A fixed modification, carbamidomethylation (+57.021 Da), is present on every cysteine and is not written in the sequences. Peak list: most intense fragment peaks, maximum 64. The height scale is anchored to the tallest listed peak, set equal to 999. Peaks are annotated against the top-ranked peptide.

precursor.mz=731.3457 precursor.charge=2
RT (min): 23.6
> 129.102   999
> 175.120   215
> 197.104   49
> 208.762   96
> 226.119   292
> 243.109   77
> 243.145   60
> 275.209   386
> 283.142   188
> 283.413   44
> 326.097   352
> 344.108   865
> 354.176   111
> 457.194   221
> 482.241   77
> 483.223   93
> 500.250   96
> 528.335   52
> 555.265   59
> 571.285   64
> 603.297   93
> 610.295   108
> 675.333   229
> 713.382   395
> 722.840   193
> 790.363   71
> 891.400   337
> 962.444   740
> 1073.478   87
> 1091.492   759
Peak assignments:
y1	175.120
y5	675.333
y6	790.363
y7	891.400
y8	962.444
y9	1091.492
y10^2	610.295
b3	243.109
b5	500.250
b6	571.285
y9-H2O	1073.478
b4-NH3	354.176
b5-H2O	482.241
b5-NH3	483.223
parent-NH3^2	722.840
NK internal	243.145
What it could be:
#1 AGNKEATDEELER 0.99
Modified residues: none | Chemical formula: C58H96N18O26 | Theoretical neutral mass: 1460.6743 Da | Mass error: +1.7 ppm | Share of listed intensity explained: 45% | Cleavages seen: 7 of 12 | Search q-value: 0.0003 | From protein: Cullin-4A (CUL4A, Q13619) | Position in protein: 419-431 | Observed mass: 1460.677 Da | Order taken from the database: A1-N3, E9-E12

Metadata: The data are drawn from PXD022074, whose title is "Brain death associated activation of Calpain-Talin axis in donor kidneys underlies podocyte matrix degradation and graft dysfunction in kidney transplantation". The sample material stems from Homo sapiens. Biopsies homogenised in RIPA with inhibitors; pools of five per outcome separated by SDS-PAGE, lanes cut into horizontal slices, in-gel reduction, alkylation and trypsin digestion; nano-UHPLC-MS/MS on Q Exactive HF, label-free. Conditions of this sample: run type: fraction series; material: kidney cortex biopsy, pooled; fraction: gel slice 09. Protein digestion was performed with trypsin. Spectra from Q Exactive HF.